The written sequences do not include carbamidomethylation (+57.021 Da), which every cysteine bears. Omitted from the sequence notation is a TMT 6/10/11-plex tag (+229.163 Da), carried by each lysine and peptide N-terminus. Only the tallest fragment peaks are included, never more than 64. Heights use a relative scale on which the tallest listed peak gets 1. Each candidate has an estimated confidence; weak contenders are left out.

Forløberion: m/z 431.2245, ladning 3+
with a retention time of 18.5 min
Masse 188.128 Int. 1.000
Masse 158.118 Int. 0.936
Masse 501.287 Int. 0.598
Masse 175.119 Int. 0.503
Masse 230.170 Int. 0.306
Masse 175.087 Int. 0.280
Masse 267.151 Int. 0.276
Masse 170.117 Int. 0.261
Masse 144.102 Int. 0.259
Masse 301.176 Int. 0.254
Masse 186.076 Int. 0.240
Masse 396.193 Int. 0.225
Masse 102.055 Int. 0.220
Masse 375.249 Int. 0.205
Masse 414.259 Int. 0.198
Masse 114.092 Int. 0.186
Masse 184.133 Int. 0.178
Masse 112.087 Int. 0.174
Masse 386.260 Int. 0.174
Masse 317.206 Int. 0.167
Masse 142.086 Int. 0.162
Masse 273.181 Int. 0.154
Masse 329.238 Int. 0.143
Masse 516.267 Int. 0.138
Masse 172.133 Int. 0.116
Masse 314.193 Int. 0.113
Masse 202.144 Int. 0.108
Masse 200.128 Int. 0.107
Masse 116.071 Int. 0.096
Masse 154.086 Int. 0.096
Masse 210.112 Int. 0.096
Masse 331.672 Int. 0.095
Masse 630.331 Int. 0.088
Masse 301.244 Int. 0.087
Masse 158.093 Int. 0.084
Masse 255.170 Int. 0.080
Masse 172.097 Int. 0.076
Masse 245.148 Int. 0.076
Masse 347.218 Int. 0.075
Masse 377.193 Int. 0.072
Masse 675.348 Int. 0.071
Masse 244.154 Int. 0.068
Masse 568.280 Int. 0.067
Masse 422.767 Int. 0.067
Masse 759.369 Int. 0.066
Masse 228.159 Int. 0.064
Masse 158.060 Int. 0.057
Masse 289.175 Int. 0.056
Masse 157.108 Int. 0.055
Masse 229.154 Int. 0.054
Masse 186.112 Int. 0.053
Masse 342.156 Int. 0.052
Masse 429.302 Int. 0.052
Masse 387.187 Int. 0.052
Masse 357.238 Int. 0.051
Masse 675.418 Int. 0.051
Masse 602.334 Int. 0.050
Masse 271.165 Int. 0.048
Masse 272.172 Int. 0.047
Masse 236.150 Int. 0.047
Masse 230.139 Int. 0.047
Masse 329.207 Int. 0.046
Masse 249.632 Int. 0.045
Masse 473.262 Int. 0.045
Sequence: VGDEEW(ox)RR
Reliability: fair
Other candidates: -
Precursor neutral mass: 1290.652 Da
Labelled peaks: y1 at 175.119; y3++ at 267.151; y4++ at 331.672; y5++ at 396.193; b1 at 329.238; b2 at 386.260; b3 at 501.287; b4 at 630.331; b5 at 759.369; y1-H2O at 157.108; y1-NH3 at 158.093; y2-NH3 at 314.193; y3-NH3 at 516.267; y5-H2O++ at 387.187; a1 at 301.244; a4 at 602.334; E immonium at 102.055; R-NH3 immonium at 112.087; whole tag at 230.170

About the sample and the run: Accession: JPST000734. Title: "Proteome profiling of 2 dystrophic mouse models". Sample species: Mus musculus. The sample: strain: C57BL/6 background; material: tibialis anterior muscle; health: mixed: healthy and Duchenne muscular dystrophy models; multiplexed genotypes: wild type, mdx, mdx52 (3 mice each); fraction: IEF fraction 56. Enzyme used for proteolysis: trypsin. Spectra from Q Exactive, fragmentation method HCD.